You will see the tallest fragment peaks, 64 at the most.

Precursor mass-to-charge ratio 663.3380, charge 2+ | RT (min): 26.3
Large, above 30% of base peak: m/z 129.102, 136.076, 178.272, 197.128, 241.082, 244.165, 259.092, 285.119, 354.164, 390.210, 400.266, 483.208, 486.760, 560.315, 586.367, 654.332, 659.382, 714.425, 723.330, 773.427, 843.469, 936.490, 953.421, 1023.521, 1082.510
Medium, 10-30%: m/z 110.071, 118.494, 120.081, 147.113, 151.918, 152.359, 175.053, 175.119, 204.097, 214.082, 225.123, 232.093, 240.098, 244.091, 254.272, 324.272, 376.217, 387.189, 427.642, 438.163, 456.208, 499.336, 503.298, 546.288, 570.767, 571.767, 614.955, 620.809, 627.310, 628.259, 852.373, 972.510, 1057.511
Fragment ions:
mz,ion
147.11,y1
244.17,y2
400.27,y3
499.34,y4
586.37,y5
714.43,y6
843.47,y7
972.51,y8
486.76,y8++
225.12,b2
354.16,b3
483.21,b4
1082.51,b9
129.10,y1-H2O
197.13,a2
654.33,prec-H2O++
Proposed peptide: [Gln->pyro-Glu]-QLEEEQSVRPK, 0.99
Formula: C56H92N16O21
Theoretical neutral mass: 1324.6623 Da
Intensity explained: 35%
Bonds covered: 9 of 10
From protein: G2/mitotic-specific cyclin-B1 (Ccnb1, P24860)
Species: Mus musculus
Stretches of unproven order: Q1-L2

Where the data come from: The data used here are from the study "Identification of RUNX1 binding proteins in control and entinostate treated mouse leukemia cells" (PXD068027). The specimen is from Mus musculus. Recorded for this sample: strain: CM+ leukemia cells (Cbfb+/56M, Mx1-Cre+), mixed C57BL/6;129S background; material: leukemia cells, nuclear lysate; health: acute myeloid leukemia; treatment: vehicle (DMSO); time: 24 h; extract: anti-RUNX1 immunoprecipitation. Protein cleavage by trypsin. Spectra were acquired by HCD fragmentation; the instrument was Orbitrap Fusion Lumos.